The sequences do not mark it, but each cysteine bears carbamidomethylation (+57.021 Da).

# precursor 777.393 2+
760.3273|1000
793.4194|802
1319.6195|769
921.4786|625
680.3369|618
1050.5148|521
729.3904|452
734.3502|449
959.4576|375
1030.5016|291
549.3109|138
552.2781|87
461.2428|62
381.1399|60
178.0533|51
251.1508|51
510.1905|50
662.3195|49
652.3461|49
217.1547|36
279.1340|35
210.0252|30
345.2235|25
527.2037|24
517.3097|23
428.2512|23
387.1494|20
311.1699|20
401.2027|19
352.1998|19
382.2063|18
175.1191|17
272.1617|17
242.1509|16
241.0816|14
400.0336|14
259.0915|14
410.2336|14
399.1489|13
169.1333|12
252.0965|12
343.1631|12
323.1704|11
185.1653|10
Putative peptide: LHTEAQIQEEGTVV (0.99)
PTMs: none
Chemical formula: C66H108N18O25
Calculated mass: 1552.7733 Da
Intensity explained: 54%
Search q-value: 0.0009
Protein match: Alpha-2-macroglobulin (A2M, P01023)
Protein positions: 320-333
Species: Homo sapiens
Neutral mass: 1552.771 Da
Specificity: one end was not made by the enzyme
Fragment matches: 217.15 y2, 241.08 internal EE-H2O, 242.15 internal QI, 251.15 b2, 259.09 internal EE, 352.20 b3, 387.15 internal QEE, 461.24 b8²⁺, 552.28 b5, 652.35 a6, 662.32 b6-H2O, 680.34 b6, 793.42 b7, 921.48 b8, 1050.51 b9, 1319.62 b12-H2O

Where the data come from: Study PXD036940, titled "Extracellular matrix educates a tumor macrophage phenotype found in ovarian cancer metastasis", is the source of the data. Sample source (organism): Homo sapiens. Sample details: clinical group: ovarian cancer metastasis; extract: ECM enrichment, urea solubilization, trypsin digest. Proteolytic enzyme: trypsin. Data acquired on Q Exactive.